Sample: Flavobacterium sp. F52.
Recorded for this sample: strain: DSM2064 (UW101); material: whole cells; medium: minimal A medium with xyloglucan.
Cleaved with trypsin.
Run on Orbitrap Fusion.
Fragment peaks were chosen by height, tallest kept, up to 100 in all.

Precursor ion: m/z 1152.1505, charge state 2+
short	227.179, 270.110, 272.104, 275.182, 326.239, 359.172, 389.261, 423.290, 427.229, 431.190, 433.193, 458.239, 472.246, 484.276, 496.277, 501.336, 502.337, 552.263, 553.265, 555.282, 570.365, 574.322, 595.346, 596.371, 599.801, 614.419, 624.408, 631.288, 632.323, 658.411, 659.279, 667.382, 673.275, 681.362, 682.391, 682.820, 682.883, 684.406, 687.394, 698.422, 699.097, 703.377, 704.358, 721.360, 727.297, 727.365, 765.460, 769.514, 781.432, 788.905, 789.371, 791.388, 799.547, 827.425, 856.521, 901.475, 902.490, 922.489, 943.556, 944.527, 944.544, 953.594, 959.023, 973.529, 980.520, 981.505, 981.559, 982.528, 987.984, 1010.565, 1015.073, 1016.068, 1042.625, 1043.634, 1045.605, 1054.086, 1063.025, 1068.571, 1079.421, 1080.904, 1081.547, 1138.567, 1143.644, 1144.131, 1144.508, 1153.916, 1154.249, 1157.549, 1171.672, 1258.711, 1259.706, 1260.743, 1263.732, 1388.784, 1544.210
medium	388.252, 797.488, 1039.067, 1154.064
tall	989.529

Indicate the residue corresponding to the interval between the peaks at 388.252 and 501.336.
Between the peaks lies a gap of 113.084, matching leucine or isoleucine (L/I), for which the residue mass is 113.084.

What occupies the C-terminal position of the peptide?
K, lysine.

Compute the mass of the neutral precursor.
From (m/z − 1.00728) × 2 we get 2302.286 Da.

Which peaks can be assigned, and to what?
m/z 388.252: y3 +LQK
m/z 501.336: y4 +I
m/z 614.419: y5 +I
m/z 856.521: y7 +NQ
m/z 943.556: y8 +S
m/z 1042.625: y9 +V
m/z 1171.672: y10 +E
m/z 1258.711: y11 +S
m/z 703.377: y12++ +F
m/z 989.529: y17++
m/z 1039.067: y18++ +V
m/z 227.179: b2 +IL
m/z 326.239: b3 +V
m/z 423.290: b4 +P
m/z 570.365: b5 +F
m/z 684.406: b6 +N
m/z 797.488: b7 +I
m/z 1045.605: b9 +TF
m/z 980.520: y17-H2O++
m/z 667.382: b6-NH3
m/z 1143.644: p-NH3++
m/z 359.172: int(PFN)
m/z 458.239: int(VPFN)
m/z 1259.706: y11 iso1

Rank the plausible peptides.
ILVPFNITFSEVSNQIILQK - 99%